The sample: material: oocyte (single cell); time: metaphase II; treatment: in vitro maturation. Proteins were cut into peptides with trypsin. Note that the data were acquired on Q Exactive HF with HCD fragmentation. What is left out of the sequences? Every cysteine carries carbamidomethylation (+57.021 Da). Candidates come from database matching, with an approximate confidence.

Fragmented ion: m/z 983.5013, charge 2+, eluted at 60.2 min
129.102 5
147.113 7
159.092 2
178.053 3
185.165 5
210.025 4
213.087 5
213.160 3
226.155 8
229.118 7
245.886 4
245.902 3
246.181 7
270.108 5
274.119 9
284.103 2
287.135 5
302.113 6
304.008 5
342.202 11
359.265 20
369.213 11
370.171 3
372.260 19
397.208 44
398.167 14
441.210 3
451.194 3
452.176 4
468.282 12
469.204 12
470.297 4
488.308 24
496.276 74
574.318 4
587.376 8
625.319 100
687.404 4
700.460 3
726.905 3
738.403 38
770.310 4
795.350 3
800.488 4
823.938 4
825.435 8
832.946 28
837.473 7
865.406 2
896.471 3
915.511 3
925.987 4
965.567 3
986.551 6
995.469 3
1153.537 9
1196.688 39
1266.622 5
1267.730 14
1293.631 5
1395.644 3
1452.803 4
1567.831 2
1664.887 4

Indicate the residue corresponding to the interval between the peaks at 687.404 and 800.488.
The gap amounts to 113.084; the matching residue is leucine or isoleucine (L/I) at residue mass 113.084.

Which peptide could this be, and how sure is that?
DWPDGQAPIADILSDPKK 99%

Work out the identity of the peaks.
397.208 (internal PIAD), 1196.688 (y(11)), 832.946 (y(16) 2+), 372.260 (y(3)), 1267.730 (y(12)), 398.167 (internal PDGQ), 469.204 (internal PDGQA), 342.202 (internal DIL), 274.119 (a(2)), 147.113 (y(1)), 302.113 (b(2)), 986.551 (y(9)), 129.102 (y(1)-H2O), 270.108 (internal PDG), 1452.803 (y(14)), 770.310 (b(7)), 1664.887 (y(16)), 800.488 (y(7)), 687.404 (y(6)), 823.938 (y(16)-H2O 2+), 925.987 (y(17) 2+), 574.318 (y(5)), 915.511 (y(8)), 726.905 (y(14) 2+), 159.092 (Imm-W), 284.103 (b(2)-H2O), 1567.831 (y(15))

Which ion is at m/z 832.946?
Ion y(16) 2+ is the peak at m/z 832.946: the last 16 residues (PDGQAPIADILSDPKK), charge 2+.

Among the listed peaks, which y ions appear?
y1, y3, y5, y6, y7, y8, y9, y11, y12, y14, y15, y16 and y17.